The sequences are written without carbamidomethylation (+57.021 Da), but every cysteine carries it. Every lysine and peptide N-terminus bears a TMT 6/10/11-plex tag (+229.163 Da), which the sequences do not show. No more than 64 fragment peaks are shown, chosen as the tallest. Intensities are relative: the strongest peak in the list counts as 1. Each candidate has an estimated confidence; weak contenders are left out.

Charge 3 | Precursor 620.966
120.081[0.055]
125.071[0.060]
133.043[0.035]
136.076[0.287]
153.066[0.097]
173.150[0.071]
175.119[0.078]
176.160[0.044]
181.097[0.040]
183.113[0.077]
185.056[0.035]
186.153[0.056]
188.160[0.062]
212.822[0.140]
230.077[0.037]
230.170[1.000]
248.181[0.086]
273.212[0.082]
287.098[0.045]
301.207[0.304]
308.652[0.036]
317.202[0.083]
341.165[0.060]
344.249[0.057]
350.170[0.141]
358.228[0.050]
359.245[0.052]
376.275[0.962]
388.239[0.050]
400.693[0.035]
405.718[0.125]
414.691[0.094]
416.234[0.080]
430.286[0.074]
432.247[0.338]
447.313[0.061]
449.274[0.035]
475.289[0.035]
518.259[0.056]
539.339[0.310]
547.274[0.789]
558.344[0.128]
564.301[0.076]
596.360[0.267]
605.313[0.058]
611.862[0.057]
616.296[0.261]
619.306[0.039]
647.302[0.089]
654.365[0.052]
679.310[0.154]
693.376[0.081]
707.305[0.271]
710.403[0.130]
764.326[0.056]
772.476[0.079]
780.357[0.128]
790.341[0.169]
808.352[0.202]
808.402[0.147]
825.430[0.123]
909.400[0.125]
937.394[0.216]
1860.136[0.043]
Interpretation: AMDCTEVDNGYK (99%)
PTMs: only the fixed ones; Molecular formula: C72[13C]8H127N17[15N]2O27S2; Calculated monoisotopic mass: 1859.8799 Da; Bonds covered: 11 of 11; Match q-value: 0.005; Stretches of unproven order: none
Assigned peaks: C(cam) immonium 133.043, Y immonium 136.076, int DN 230.077, tag ion 230.170, a1+ 273.212, int DNG 287.098, b1+ 301.207, y1-NH3+ 359.245, y1+ 376.275, b2+ 432.247, y2+ 539.339, b3+ 547.274, y3+ 596.360, a4+ 679.310, y4-NH3+ 693.376, b4+ 707.305, y4+ 710.403, a5+ 780.357, b5-H2O+ 790.341, b5+ 808.352, y5-NH3+ 808.402, y5+ 825.430, a6+ 909.400, b6+ 937.394

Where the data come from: Experimental condition: organism: Eulimnogammarus verrucosus; material: whole body; setting: lake littoral, field collected. Enzyme used for proteolysis: trypsin. Measurements were performed with Q Exactive HF as the instrument. Multiply charged fragments may be listed at their singly charged m/z, since the data were charge-deconvoluted.